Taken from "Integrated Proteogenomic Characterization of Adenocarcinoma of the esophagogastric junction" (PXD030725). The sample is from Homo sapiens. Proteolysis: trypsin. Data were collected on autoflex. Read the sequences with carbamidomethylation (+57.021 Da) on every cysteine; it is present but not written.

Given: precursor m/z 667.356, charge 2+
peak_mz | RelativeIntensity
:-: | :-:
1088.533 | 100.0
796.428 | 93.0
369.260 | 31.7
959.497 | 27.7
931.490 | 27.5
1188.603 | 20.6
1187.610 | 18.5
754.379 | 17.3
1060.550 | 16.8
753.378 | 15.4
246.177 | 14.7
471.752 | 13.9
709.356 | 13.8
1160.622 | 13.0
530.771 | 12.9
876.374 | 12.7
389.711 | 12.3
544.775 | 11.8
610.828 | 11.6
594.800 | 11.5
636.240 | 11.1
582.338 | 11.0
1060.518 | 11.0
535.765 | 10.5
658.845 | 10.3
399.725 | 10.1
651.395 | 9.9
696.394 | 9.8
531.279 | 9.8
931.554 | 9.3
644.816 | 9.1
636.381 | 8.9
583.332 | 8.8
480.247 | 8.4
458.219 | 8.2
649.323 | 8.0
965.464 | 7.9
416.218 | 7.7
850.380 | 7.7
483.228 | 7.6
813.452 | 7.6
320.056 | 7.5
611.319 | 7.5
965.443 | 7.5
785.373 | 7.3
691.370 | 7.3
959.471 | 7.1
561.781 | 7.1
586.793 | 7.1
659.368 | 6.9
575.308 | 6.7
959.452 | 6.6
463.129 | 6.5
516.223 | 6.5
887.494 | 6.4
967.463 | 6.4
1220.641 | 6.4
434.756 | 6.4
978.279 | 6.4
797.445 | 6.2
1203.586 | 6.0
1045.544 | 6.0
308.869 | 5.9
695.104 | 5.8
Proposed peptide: IVRPDNTYEVK, probability 99%
Modifications: none | Elemental formula: C59H96N16O19 | Calculated monoisotopic mass: 1332.7038 Da | Bonds covered: 7 of 10 | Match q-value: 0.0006 | From protein: Calreticulin (CALR, P27797) | Residues: 175-185 | Measured neutral mass: 1332.697 Da | Peptide ends: one end was not made by the enzyme
Interpreted peaks:
246.177 → y2
369.260 → b3
389.711 → b7-H2O(2+)
480.247 → b8(2+)
483.228 → y8(2+)
535.765 → b9-H2O(2+)
544.775 → b9(2+)
610.828 → y10(2+)
658.845 → p-NH3(2+)
753.378 → y6
796.428 → b7
850.380 → y7-H2O
959.497 → b8
965.464 → y8
1088.533 → b9
1187.610 → b10
1188.603 → b10 13C
1203.586 → y10-NH3
1220.641 → y10